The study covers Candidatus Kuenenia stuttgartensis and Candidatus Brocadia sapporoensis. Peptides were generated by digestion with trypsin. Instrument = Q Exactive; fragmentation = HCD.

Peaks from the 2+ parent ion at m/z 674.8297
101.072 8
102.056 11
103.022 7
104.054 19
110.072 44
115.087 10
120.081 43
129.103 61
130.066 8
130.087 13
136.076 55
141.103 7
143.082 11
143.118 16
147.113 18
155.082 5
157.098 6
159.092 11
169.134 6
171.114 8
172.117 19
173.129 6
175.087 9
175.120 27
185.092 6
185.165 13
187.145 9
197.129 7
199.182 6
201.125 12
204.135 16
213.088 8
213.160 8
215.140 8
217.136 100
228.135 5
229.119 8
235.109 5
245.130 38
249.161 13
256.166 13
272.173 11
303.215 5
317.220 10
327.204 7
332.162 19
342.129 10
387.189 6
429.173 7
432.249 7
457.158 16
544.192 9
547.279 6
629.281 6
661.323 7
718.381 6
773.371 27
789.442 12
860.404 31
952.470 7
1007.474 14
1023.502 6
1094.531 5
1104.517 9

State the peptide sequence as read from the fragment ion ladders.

The precursor ion at m/z 674.8297 carries charge 2+, so its neutral mass is 1347.645 Da.

y series, C-terminal residue first, counted from water plus a proton (19.018):
y1 147.113: +128.095 = K
y2 204.135: +57.022 = G
y3 317.220: +113.085 = L/I
y4 432.249: +115.029 = D
y5 547.279: +115.030 = D
y7 773.371: +226.092 = tentatively E + P, order unknown
y8 860.404: +87.033 = S
y9 1007.474: +147.070 = F
y10 1104.517: +97.043 = P
The gap from the last y ion to the whole peptide (MH+) is 244.14, which corresponds to tentatively F + P, or L/I + M, order unknown

Partial sequence: (244.14 Da)PFS(226.092 Da)DDLGK. Read L as L or I.

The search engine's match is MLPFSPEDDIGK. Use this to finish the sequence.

The gap of 244.14 is ML, calculated 244.125.
The gap of 226.092 is PE, calculated 226.095.
Peptide mass: 1347.638 Da (calculated).

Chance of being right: 99%
Fragment ions: y1 +K at 147.113, y2 +G at 204.135, y3 +I at 317.220, y4 +D at 432.249, y5 +D at 547.279, y7 +PE at 773.371, y7++ at 387.189, y8 +S at 860.404, y9 +F at 1007.474, y10 +P at 1104.517, b2 +ML at 245.130, y1-H2O at 129.103, y1-NH3 at 130.087, a2 at 217.136, int. PFS at 332.162, int. PED at 342.129, int. PEDD at 457.158, imm(E) at 102.056, imm(M) at 104.054, imm(F) at 120.081